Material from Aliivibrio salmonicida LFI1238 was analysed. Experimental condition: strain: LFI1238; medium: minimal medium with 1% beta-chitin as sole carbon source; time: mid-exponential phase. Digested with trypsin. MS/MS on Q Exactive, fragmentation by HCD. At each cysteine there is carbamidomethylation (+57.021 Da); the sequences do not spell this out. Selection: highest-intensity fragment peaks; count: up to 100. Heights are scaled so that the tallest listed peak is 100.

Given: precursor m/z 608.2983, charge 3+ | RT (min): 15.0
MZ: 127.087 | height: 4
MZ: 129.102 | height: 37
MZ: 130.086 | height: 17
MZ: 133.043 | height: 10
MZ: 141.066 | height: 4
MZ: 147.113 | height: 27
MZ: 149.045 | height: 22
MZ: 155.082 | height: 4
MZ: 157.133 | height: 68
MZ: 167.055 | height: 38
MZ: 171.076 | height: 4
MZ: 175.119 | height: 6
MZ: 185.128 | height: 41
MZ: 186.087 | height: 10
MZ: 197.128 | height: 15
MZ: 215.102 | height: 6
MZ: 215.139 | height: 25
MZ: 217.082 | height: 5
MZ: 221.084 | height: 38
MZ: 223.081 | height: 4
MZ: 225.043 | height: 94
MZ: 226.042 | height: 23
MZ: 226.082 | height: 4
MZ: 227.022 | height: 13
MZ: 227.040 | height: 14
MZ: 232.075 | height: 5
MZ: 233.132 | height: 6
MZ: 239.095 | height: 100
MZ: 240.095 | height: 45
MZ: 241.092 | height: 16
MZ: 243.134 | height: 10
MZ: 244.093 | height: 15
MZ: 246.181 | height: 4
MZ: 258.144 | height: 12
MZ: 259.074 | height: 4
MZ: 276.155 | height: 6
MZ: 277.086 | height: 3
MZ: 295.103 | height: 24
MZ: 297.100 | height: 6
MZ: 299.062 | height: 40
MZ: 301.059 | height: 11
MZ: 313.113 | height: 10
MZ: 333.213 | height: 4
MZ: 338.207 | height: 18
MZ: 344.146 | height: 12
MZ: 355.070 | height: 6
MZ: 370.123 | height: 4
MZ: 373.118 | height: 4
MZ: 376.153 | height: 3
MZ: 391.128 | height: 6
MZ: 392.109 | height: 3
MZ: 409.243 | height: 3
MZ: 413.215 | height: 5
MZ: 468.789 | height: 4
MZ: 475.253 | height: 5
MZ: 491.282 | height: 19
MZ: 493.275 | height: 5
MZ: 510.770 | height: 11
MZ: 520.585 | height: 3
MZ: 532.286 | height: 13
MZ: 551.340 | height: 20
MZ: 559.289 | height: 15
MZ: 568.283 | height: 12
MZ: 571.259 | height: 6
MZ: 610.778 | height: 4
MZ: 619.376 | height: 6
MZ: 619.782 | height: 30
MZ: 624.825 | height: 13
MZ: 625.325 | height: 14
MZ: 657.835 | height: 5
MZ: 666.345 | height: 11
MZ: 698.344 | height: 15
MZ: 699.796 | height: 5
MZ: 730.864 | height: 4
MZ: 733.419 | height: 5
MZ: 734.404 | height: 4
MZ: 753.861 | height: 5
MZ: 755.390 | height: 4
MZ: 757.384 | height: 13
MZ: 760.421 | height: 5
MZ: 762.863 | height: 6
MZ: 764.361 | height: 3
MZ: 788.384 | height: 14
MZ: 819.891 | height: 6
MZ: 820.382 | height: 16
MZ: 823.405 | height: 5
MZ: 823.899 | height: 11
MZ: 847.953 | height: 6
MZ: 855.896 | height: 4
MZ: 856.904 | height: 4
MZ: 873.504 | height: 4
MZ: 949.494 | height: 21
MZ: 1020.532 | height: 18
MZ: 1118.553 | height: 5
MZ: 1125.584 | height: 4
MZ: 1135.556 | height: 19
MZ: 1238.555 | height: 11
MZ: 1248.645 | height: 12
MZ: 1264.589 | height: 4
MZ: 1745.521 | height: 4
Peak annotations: y1 147.113; y2 246.181; y3 333.213; y5 491.282; y6 619.376; y7 733.419; y9 949.494; y9²⁺ 475.253; y10 1020.532; y10²⁺ 510.770; y11 1135.556; y11²⁺ 568.283; y12 1248.645; y12²⁺ 624.825; y13²⁺ 698.344; y14²⁺ 762.863; y15²⁺ 819.891; b2 185.128; y1-H2O 129.102; y1-NH3 130.086; y13-CH4SO²⁺ 666.345; y14-CH4SO²⁺ 730.864; y14-H2O²⁺ 753.861; a2 157.133; NEM[Oxidation]-H2O internal 373.118; M[Oxidation]LD internal 376.153; NEM[Oxidation] internal 391.128; y12²⁺+i 625.325
Likeliest peptide: LANEM[Oxidation]LDASENKGTSVK
Est. probability: 99%
Elemental formula: C74H127N21O30S
Monoisotopic mass: 1821.8778 Da
Share of listed intensity explained: 31%
Protein: Small ribosomal subunit protein uS7 (rpsG, B6EPR6)
Observed mass: 1821.873 Da
Residues whose order the peaks leave open: L1-A2, S9-E10, G13-T14